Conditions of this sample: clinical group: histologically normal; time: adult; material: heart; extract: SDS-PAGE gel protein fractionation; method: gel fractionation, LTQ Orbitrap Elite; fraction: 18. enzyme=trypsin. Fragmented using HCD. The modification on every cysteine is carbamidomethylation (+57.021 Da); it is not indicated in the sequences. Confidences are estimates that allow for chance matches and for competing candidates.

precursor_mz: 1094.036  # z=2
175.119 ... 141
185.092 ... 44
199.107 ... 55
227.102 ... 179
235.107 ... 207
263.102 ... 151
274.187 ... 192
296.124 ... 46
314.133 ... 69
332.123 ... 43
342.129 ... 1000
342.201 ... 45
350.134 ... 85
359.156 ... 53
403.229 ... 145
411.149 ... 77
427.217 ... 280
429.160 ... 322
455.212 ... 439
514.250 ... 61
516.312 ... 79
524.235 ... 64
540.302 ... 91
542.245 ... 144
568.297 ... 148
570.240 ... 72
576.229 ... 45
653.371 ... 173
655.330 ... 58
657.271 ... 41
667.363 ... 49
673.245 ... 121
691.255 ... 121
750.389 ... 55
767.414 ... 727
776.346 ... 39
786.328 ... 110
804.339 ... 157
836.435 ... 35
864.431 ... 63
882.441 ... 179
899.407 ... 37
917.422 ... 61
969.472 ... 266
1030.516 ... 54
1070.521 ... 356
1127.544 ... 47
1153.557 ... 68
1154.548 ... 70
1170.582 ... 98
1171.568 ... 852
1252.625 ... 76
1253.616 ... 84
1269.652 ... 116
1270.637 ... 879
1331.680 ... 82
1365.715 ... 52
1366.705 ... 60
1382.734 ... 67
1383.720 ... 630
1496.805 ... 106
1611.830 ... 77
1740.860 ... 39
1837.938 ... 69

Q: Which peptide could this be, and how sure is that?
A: DFSPEDIIVTTSN(deam)NHIEVR, 98%

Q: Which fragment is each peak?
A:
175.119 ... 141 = y1
185.092 ... 44 = int. SP
199.107 ... 55 = int. PE-CO
227.102 ... 179 = int. PE
235.107 ... 207 = a2
263.102 ... 151 = b2
274.187 ... 192 = y2
296.124 ... 46 = int. SPE-H2O
314.133 ... 69 = int. SPE
332.123 ... 43 = b3-H2O
342.129 ... 1000 = int. PED
342.201 ... 45 = int. DII
350.134 ... 85 = b3
359.156 ... 53 = ?
403.229 ... 145 = y3
411.149 ... 77 = ?
427.217 ... 280 = ?
429.160 ... 322 = int. SPED
455.212 ... 439 = int. PEDI
514.250 ... 61 = ?
516.312 ... 79 = y4
524.235 ... 64 = ?
540.302 ... 91 = ?
542.245 ... 144 = ?
568.297 ... 148 = int. PEDII
570.240 ... 72 = ?
576.229 ... 45 = b5
653.371 ... 173 = y5
655.330 ... 58 = ?
657.271 ... 41 = ?
667.363 ... 49 = int. PEDIIV
673.245 ... 121 = b6-H2O
691.255 ... 121 = b6
750.389 ... 55 = y6-NH3
767.414 ... 727 = y6
776.346 ... 39 = a7
786.328 ... 110 = b7-H2O
804.339 ... 157 = b7
836.435 ... 35 = ?
864.431 ... 63 = y7-H2O
882.441 ... 179 = y7
899.407 ... 37 = b8-H2O
917.422 ... 61 = b8
969.472 ... 266 = y8
1030.516 ... 54 = ?
1070.521 ... 356 = y9
1127.544 ... 47 = ?
1153.557 ... 68 = y10-H2O
1154.548 ... 70 = y10-NH3
1170.582 ... 98 = ?
1171.568 ... 852 = y10
1252.625 ... 76 = y11-H2O
1253.616 ... 84 = y11-NH3
1269.652 ... 116 = ?
1270.637 ... 879 = y11
1331.680 ... 82 = ?
1365.715 ... 52 = y12-H2O
1366.705 ... 60 = y12-NH3
1382.734 ... 67 = ?
1383.720 ... 630 = y12
1496.805 ... 106 = y13
1611.830 ... 77 = y14
1740.860 ... 39 = y15
1837.938 ... 69 = y16

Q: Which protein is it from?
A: Heat shock protein beta-7 (HSPB7, Q9UBY9), residues 90 to 108.

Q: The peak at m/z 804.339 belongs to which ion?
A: That's b7 at m/z 804.339, in other words the first 7 residues (DFSPEDI), charge 1+.